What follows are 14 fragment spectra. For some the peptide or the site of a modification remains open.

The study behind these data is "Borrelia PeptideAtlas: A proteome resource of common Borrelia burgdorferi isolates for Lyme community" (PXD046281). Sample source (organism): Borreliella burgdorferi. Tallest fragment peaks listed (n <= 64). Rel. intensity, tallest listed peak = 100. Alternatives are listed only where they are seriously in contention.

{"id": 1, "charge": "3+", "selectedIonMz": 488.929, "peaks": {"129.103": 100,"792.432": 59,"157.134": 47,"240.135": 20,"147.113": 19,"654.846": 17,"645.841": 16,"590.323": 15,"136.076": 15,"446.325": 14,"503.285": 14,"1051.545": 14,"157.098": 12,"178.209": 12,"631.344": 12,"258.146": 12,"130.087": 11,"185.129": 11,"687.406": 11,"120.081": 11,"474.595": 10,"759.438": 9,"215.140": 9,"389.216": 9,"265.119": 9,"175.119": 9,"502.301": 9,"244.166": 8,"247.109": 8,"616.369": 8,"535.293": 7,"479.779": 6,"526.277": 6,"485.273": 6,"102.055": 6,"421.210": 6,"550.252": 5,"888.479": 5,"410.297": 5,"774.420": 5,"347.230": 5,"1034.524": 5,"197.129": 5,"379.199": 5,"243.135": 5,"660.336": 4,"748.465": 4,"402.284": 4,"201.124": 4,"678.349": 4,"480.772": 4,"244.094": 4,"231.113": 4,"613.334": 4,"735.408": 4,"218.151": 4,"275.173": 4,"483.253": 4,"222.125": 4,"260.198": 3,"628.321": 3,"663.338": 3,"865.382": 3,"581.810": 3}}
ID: (ac)-IEKYEKEINQK as its M+1 isotope - 90%
Neutral mass: 1463.765 Da (M+1 peak)
Fragment ions: {"Imm-E": 102.055, "y1-H2O": 129.103, "y1-NH3": 130.087, "Imm-Y": 136.076, "y1": 147.113, "y2-NH3": 258.146, "y2": 275.173, "y3": 389.216, "int EKY": 421.210, "y4-NH3": 485.273, "y4": 502.301, "y8²⁺": 526.277, "int EKYE": 550.252, "y9-NH3²⁺": 581.810, "y9²⁺": 590.323, "y5-H2O": 613.334, "y5": 631.344, "y10-H2O²⁺": 645.841, "y10²⁺": 654.846, "y6": 759.438, "y7": 888.479, "y8-NH3": 1034.524, "y8": 1051.545}

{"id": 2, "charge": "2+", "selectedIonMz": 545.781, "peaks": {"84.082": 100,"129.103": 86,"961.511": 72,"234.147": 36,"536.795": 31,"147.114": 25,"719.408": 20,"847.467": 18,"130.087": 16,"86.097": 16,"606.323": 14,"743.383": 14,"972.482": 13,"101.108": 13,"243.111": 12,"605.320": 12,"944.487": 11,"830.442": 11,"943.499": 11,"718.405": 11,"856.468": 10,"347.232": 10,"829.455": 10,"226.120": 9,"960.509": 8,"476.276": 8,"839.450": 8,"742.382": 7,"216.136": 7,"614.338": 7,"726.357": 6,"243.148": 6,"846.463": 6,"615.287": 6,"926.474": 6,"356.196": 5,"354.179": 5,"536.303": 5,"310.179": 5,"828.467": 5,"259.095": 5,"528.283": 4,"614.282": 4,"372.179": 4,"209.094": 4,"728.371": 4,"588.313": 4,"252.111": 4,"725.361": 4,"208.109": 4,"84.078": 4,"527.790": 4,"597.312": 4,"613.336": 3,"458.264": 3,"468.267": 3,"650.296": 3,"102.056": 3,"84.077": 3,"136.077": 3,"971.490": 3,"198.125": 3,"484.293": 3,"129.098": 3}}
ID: unassigned
Neutral mass: 1089.547 Da

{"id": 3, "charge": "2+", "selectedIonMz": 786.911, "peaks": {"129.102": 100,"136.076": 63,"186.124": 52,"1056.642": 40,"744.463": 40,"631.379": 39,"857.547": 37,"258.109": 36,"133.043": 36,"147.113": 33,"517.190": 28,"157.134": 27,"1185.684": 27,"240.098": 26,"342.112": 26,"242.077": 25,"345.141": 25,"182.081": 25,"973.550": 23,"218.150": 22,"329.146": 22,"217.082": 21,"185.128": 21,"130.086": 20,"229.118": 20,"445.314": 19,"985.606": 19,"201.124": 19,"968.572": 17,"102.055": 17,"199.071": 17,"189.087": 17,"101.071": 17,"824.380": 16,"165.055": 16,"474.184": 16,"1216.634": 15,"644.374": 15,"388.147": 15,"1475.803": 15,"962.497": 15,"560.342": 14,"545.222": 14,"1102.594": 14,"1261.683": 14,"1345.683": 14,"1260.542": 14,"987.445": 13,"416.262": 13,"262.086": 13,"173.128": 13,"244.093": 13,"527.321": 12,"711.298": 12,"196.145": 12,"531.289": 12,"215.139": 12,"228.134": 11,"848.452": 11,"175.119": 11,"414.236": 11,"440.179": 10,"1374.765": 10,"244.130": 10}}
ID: (ac)-SEQ(deam)EAQLLADKVAK - 90%
Neutral mass: 1571.807 Da
Fragment ions: {"Imm-Q": 101.071, "a1": 102.055, "y1-H2O": 129.102, "y1-NH3": 130.086, "y1": 147.113, "y2-NH3": 201.124, "y2": 218.150, "int EAQ": 329.146, "int ADKV": 414.236, "y4": 445.314, "y5": 560.342, "y6": 631.379, "y7": 744.463, "y8": 857.547, "y9-NH3": 968.572, "y9": 985.606, "y10": 1056.642, "y11": 1185.684}

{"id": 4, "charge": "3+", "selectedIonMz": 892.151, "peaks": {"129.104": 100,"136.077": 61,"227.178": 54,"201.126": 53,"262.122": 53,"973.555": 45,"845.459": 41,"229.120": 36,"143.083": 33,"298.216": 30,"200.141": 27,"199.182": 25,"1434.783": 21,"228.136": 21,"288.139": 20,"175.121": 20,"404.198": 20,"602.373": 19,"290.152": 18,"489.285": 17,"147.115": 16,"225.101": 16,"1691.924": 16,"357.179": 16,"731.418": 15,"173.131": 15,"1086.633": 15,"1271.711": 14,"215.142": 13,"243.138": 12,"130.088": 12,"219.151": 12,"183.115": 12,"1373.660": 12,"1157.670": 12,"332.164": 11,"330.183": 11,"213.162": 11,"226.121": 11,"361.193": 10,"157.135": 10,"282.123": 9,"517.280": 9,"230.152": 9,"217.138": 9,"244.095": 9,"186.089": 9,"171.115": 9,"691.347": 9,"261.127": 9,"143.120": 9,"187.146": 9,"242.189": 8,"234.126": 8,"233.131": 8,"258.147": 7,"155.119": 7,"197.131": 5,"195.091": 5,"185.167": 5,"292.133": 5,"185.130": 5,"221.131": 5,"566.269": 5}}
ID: (ac)-VFN(deam)IEISHGSIYNAIKNELSNLR - 85%
Neutral mass: 2673.431 Da
Fragment ions: {"Imm-Y": 136.077, "y1": 175.121, "int GSI": 258.147, "int SHG": 282.123, "int NEL": 357.179, "b3": 404.198, "y4": 489.285, "b4": 517.280, "y5": 602.373, "y6": 731.418, "y7": 845.459, "y8": 973.555, "y9": 1086.633, "y10": 1157.670, "y11": 1271.711, "y12": 1434.783, "y15": 1691.924}

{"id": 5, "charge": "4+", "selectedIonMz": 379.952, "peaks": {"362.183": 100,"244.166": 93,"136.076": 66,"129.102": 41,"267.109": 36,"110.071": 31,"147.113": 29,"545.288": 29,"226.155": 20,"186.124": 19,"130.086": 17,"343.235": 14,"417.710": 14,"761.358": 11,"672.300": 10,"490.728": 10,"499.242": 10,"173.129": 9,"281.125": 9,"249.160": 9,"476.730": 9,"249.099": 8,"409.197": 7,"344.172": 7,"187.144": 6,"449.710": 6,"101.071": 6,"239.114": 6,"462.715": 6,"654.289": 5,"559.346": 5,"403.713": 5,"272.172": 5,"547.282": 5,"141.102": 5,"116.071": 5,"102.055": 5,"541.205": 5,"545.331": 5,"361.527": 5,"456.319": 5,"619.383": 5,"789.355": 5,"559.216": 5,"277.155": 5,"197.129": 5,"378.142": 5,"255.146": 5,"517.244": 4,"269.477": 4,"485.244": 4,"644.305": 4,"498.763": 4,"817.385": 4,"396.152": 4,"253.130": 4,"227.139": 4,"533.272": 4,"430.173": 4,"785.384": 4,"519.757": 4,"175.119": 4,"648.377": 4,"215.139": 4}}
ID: M(ox)NKLEEHYIVPK - 99%
Neutral mass: 1515.779 Da
Fragment ions: {"Imm-E": 102.055, "Imm-H": 110.071, "y1-H2O": 129.102, "y1-NH3": 130.086, "Imm-Y": 136.076, "y1": 147.113, "int VP": 197.129, "y2-H2O": 226.155, "y2-NH3": 227.139, "int EH-CO": 239.114, "y2": 244.166, "int EH-H2O": 249.099, "int YI-CO": 249.160, "int EH": 267.109, "int YI": 277.155, "y3": 343.235, "a3": 362.183, "int EEH-H2O": 378.142, "int EEH": 396.152, "int EHY": 430.173, "b7²⁺": 449.710, "y4": 456.319, "y8-H2O²⁺": 498.763, "int EEHY": 559.216, "y5": 619.383, "b6": 761.358}

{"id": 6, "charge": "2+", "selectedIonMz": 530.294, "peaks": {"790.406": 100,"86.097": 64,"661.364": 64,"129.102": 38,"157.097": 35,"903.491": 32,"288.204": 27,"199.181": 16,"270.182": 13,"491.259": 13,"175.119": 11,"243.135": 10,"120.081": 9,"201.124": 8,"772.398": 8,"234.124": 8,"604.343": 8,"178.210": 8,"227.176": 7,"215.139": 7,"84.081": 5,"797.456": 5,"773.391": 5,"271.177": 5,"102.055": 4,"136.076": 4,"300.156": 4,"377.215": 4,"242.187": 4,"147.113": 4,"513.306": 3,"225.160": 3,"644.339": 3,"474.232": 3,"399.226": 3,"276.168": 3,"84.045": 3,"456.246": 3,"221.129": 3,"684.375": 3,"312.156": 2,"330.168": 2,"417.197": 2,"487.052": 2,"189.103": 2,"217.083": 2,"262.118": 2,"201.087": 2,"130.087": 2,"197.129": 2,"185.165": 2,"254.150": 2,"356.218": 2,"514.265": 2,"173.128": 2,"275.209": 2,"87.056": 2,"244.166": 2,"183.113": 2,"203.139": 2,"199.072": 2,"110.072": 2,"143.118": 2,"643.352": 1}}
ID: (ac)-LIEGLNTTR as its M+1 isotope - 90%
Neutral mass: 1058.573 Da (M+1 peak)
Fragment ions: {"Imm-E-H2O": 84.045, "Imm-L/I": 86.097, "Imm-N": 87.056, "Imm-E": 102.055, "y1": 175.119, "int IE-CO": 215.139, "int IE": 243.135, "y2": 276.168, "int IEG": 300.156, "y3": 377.215, "y4-NH3": 474.232, "y4": 491.259, "y5": 604.343, "y6-H2O": 643.352, "y6-NH3": 644.339, "y6": 661.364, "y7-H2O": 772.398, "y7-H2O+i": 773.391, "y7": 790.406, "y8": 903.491}

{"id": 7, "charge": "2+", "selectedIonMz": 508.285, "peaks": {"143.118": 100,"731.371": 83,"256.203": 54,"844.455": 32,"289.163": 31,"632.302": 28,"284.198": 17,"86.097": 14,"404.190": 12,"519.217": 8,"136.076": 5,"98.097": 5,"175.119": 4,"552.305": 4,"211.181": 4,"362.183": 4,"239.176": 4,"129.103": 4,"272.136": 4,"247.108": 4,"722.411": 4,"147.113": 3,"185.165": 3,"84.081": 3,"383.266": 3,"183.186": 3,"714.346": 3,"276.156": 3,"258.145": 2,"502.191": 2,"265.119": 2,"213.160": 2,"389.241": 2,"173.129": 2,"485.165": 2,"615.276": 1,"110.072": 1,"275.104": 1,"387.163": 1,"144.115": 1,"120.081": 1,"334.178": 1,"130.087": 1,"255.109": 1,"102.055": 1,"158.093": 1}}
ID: no confident match
Neutral mass: 1014.555 Da

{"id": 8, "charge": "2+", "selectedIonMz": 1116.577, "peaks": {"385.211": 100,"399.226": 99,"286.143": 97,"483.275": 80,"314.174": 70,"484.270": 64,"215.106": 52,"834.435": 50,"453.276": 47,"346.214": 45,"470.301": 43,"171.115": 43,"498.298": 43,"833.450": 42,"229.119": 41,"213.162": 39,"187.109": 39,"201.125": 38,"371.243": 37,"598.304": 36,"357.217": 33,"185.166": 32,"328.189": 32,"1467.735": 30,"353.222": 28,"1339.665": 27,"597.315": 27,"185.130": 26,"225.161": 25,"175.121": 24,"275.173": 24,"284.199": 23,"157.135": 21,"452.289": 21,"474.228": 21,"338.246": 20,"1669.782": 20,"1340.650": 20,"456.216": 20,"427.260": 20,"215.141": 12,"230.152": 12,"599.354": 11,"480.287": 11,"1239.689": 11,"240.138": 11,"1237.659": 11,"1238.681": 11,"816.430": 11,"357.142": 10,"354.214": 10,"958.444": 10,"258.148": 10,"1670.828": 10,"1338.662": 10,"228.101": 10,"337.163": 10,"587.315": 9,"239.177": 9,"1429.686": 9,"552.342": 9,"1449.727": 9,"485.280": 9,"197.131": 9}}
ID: no confident match
Neutral mass: 2231.139 Da

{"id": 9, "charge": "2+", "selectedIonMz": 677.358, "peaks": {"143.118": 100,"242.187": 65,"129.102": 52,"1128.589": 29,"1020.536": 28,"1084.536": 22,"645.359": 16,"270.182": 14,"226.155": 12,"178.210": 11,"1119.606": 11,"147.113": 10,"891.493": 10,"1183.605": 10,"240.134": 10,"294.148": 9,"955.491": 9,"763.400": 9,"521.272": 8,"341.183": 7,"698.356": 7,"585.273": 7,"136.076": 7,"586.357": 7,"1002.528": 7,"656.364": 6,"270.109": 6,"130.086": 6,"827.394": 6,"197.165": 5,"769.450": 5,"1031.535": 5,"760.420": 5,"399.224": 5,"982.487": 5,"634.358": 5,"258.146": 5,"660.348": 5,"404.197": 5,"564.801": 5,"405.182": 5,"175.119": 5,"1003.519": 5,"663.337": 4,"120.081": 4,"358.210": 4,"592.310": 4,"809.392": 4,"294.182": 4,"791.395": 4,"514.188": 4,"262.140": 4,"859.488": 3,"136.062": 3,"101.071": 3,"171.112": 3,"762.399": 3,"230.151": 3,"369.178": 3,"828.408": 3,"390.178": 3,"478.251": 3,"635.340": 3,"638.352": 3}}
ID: unknown
Neutral mass: 1352.701 Da

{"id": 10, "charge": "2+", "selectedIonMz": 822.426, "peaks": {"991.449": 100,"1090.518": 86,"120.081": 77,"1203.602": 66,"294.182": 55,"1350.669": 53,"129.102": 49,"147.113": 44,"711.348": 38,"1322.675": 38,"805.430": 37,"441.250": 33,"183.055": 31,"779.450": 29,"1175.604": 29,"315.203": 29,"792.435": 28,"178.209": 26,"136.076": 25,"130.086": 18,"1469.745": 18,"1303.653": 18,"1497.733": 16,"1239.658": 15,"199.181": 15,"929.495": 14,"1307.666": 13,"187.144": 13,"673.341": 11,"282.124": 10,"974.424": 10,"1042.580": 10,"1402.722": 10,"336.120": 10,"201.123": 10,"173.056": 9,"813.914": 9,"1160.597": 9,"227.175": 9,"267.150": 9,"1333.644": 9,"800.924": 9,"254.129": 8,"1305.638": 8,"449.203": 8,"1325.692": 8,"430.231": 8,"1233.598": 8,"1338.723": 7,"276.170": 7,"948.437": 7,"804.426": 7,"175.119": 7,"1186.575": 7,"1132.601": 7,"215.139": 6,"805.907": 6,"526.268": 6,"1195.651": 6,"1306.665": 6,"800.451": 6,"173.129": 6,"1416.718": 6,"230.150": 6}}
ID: not identified
Neutral mass: 1642.837 Da

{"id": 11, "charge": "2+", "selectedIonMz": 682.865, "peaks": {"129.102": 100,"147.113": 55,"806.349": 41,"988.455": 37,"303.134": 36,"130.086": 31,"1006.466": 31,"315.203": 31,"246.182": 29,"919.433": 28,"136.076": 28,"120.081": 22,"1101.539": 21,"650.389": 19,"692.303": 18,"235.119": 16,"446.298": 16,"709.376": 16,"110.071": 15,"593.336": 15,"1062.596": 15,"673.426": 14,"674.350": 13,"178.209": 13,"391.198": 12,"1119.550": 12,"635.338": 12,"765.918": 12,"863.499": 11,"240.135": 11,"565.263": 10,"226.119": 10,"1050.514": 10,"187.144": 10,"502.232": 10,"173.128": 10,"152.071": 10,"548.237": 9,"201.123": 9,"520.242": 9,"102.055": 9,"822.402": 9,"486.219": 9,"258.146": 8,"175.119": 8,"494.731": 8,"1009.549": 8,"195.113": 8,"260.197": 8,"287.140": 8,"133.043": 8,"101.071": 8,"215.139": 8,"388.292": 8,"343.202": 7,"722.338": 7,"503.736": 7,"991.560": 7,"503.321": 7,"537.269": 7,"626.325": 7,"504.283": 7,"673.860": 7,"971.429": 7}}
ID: none found
Neutral mass: 1363.715 Da

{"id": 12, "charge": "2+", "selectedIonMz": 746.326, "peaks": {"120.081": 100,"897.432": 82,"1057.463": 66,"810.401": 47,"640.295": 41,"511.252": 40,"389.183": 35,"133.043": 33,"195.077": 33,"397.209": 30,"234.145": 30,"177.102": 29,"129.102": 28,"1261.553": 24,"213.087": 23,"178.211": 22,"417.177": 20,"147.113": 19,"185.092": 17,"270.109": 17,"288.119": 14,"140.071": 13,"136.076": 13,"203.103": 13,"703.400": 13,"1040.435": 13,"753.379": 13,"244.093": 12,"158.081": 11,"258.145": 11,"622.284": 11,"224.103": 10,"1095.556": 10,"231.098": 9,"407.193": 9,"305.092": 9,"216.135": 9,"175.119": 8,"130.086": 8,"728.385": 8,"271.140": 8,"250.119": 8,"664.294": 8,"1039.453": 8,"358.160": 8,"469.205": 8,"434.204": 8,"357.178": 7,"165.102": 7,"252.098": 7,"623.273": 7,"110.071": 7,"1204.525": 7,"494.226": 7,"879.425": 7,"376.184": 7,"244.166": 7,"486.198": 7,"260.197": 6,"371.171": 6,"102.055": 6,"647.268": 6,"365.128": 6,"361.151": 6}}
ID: ETGFC(cam)SGIENYSK - 99%
Neutral mass: 1490.637 Da
Fragment ions: {"a1": 102.055, "Imm-F": 120.081, "y1-H2O": 129.102, "y1-NH3": 130.086, "Imm-C(cam)": 133.043, "Imm-Y": 136.076, "y1": 147.113, "a2": 203.103, "b2-H2O": 213.087, "y2-H2O": 216.135, "b2": 231.098, "y2": 234.145, "int EN": 244.093, "int SGI": 258.145, "b3-H2O": 270.109, "b3": 288.119, "int C(cam)SG": 305.092, "int IEN": 357.178, "int GFC(cam)": 365.128, "y3": 397.209, "b4-H2O": 417.177, "y4-NH3": 494.226, "y4": 511.252, "y5-H2O": 622.284, "y5-NH3": 623.273, "y5": 640.295, "y6": 753.379, "y7": 810.401, "y8-H2O": 879.425, "y8": 897.432, "y9-H2O": 1039.453, "y9-NH3": 1040.435, "y9": 1057.463, "y10": 1204.525, "y11": 1261.553}

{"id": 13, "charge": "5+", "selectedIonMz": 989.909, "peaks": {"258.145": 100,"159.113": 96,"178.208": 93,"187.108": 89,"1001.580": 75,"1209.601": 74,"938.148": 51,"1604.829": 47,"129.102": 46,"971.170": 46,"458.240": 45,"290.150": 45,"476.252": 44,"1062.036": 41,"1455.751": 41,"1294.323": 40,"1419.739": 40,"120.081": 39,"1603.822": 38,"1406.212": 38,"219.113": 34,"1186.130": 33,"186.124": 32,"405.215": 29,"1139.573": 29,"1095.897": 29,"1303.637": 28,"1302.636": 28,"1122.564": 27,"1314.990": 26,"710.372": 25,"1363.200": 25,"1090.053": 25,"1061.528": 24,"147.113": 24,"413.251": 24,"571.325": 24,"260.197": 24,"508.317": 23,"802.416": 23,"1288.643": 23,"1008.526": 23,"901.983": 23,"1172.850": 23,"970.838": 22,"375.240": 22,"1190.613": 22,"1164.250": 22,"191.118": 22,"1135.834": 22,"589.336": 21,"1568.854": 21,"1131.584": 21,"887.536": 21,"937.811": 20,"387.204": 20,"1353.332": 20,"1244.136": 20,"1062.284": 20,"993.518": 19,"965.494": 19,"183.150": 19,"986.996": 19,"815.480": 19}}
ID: no confident match
Neutral mass: 4944.509 Da

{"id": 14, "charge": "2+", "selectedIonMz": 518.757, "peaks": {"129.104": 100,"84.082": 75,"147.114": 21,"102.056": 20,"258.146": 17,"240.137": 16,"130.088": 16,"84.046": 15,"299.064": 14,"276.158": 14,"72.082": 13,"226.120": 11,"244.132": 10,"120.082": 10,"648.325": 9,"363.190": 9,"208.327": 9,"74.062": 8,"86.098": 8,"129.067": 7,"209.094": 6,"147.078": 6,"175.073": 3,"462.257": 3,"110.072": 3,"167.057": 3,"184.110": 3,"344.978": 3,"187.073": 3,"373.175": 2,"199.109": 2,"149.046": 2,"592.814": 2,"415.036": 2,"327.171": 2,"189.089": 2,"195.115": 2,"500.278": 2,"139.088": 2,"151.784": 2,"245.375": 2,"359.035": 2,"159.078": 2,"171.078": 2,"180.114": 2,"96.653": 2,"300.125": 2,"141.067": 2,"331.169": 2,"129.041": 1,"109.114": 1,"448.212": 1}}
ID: not identified
Neutral mass: 1035.499 Da